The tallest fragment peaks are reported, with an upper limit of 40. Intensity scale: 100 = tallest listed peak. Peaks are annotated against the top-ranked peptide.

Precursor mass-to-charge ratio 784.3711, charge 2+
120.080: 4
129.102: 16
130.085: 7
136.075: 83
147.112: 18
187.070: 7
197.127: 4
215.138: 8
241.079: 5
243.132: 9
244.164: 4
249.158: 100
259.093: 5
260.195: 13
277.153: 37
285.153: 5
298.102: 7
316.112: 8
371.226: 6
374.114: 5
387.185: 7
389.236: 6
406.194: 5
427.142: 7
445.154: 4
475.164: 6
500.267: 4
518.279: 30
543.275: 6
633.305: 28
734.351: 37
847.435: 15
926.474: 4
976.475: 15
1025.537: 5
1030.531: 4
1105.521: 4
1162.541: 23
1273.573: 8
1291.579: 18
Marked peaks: 147.11: y1 +K, 260.20: y2 +L, 389.24: y3 +E, 518.28: y4 +E, 633.31: y5 +N(deam), 734.35: y6 +T, 847.44: y7 +I, 976.48: y8 +E, 1105.52: y9 +E, 1162.54: y10 +G, 1291.58: y11 +E, 277.15: b2 +YL, 406.19: b3 +E, 129.10: y1-H2O, 130.09: y1-NH3, 371.23: y3-H2O, 500.27: y4-H2O, 1273.57: y11-H2O, 249.16: a2, 187.07: internal EG, 197.13: internal IT-H2O, 215.14: internal IT, 241.08: internal EE-H2O, 243.13: internal LE, 259.09: internal EE, 298.10: internal EGE-H2O, 316.11: internal EGE, 374.11: internal N(deam)EE, 445.15: internal EGEE, 475.16: internal TN(deam)EE, 136.08: Y immonium
Best hit: YLEGEEITN(deam)EELK - 0.99
Theoretical neutral mass: 1566.7301 Da; Precursor mass error: -1.6 ppm; Intensity explained: 92%; Bonds covered: 11 of 12; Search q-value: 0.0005

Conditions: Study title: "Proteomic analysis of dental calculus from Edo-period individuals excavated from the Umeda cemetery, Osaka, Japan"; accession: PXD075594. Sample details: organism: Homo sapiens; material: dental calculus (archaeological). The digesting enzyme was trypsin. Acquisition: HCD on Q Exactive Plus.